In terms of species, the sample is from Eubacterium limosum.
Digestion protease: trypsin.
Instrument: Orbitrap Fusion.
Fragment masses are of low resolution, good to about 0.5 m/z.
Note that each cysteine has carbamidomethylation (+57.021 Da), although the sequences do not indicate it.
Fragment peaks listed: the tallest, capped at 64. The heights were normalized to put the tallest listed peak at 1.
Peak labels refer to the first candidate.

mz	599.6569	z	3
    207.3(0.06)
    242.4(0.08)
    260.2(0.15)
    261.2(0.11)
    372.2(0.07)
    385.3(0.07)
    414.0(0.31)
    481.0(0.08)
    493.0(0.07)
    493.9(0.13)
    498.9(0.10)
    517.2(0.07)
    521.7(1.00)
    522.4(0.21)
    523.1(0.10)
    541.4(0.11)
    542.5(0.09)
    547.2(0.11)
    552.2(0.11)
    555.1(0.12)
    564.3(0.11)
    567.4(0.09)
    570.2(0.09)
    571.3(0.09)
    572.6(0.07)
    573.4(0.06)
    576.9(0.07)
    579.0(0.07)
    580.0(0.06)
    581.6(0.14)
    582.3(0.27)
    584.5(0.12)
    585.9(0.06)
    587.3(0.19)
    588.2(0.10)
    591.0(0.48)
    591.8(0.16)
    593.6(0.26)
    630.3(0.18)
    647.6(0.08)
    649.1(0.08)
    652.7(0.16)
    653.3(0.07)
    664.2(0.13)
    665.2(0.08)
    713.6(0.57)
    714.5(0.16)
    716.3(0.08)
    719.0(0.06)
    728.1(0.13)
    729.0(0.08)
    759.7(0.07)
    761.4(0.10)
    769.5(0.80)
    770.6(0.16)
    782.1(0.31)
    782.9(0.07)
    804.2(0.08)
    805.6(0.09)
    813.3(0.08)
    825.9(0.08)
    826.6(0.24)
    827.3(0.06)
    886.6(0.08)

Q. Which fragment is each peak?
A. y2+ 260.2, y6+ 716.3, y8++ 481.0, y10++ 585.9, y11++ 664.2, y12++ 713.6, y13++ 782.1, y13+++ 521.7, b3+ 372.2, b9++ 541.4, b10++ 591.0, b11++ 647.6, b13++ 769.5, b14++ 825.9, y10-H2O++ 576.9, a2+ 207.3

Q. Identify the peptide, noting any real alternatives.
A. SFHVRPLEDVIEDLK [almost certain]

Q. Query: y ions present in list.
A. y2, y6, y8, y10, y11, y12 and y13.

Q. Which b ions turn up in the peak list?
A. b3, b9, b10, b11, b13 and b14.

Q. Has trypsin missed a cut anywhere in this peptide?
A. No missed sites.

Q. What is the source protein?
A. Radical SAM protein (B2M23_19360, A0AAC9QXU8), residues 40 to 54; number of other genes with the same peptide: 1.